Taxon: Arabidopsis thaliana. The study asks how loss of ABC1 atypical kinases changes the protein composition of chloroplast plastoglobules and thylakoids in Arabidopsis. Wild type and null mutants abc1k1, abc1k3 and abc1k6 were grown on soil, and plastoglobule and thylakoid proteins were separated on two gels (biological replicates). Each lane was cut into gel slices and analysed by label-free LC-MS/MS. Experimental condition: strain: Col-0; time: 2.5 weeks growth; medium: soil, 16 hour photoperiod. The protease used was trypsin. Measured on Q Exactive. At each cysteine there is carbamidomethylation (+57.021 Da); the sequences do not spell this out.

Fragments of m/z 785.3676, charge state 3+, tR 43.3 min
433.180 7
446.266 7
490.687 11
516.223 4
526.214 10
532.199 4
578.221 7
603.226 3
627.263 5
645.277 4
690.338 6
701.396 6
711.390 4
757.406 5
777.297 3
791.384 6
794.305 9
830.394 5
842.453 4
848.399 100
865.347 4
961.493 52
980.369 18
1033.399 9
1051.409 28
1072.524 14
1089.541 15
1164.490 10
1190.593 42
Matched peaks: 848.399 y8 | 961.493 y9 | 1190.593 y11 | 1051.409 b10 | 980.369 b9 | 1089.541 y10 | 1072.524 y10-NH3 | 1164.490 b11 | 1033.399 b10-H2O | 794.305 b7 | 446.266 y4 | 690.338 y6 | 791.384 y7 | 830.394 y8-H2O | 865.347 b8
Sequence: VMAM[Oxidation]ESEADALTQIGTDELEGK (confidence 50%); VM[Oxidation]AMESEADALTQIGTDELEGK (confidence 45%)
Same sequence; the site is what is uncertain.
Measured neutral mass: 2353.081 Da